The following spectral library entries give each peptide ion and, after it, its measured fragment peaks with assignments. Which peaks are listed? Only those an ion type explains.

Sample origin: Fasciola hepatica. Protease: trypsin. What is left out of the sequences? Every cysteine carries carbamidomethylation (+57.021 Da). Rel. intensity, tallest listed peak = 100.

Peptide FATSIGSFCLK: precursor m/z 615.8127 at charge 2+
120.08|21 imm. F
219.12|15 b2
302.15|7 b3-H2O
320.16|14 b3
502.27|16 b5-H2O
567.29|11 y4
606.81|16 precursor-H2O^2
654.33|22 y5
711.34|100 y6
824.43|23 y7
911.47|47 y8
953.41|5 b9-H2O
994.50|16 y9-H2O
1012.52|48 y9
1083.55|9 y10
Confidence: 99%

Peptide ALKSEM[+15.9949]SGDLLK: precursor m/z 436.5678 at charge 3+
157.13|36 a2
185.13|10 b2
373.18|15 b7-H2O^2
373.28|13 y3
415.23|13 precursor-CH4SO^3
430.90|18 precursor-NH3^3
545.33|35 y5
553.29|18 y10-H2O^2
632.37|54 y6
715.40|8 y7-CH4SO
779.40|8 y7
908.44|5 y8
935.43|10 b9
977.46|15 y9-H2O
995.45|21 y9
1123.56|100 y10
1236.66|51 y11
Confidence: 99%